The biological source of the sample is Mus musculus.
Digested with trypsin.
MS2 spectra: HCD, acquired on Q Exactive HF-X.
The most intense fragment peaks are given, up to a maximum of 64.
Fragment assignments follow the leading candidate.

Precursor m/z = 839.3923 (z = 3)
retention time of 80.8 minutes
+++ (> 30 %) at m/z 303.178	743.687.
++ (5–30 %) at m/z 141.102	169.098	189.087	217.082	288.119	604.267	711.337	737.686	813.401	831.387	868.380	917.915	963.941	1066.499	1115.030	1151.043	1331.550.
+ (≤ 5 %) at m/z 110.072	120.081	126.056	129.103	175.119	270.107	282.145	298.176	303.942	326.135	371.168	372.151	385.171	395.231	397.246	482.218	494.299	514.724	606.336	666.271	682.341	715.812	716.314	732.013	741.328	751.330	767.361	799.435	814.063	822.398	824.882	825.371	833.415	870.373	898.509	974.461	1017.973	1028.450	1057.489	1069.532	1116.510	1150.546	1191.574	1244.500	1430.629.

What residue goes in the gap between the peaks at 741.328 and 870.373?
Gap of 129.045 observed, consistent with residue mass 129.043 for glutamate (E).

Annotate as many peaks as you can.
y1 +R 175.119; y2 +Q 303.178; y5 +GED 604.267; y6 +H 741.328; y6++ 371.168; y7 +E 870.373; y9++ +GT 514.724; y12 +SSE 1331.550; y12++ 666.271; y13++ +V 715.812; y14++ +A 751.330; y16++ +SF 868.380; y17++ +V 917.915; y18++ +L 974.461; y19++ +S 1017.973; y20++ +P 1066.499; y21++ +P 1115.030; y21+++ 743.687; y22++ +A 1150.546; y22+++ 767.361; b2 +SE 217.082; b3 +A 288.119; b4 +P 385.171; b7 +PSL 682.341; y20-H2O++ 1057.489; b3-H2O 270.107; a2 189.087; AP-CO internal 141.102; AP internal 169.098; PPS internal 282.145; PSL internal 298.176; PPSL internal 395.231; PSLV internal 397.246; PPSLV internal 494.299; immonium H 110.072; immonium F 120.081; y13++ isotope 716.314; y22++ isotope 1151.043

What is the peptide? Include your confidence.
SEAPPSLVSFAVSSEGTEHGEDQR
Confidence in the match: very high, 99%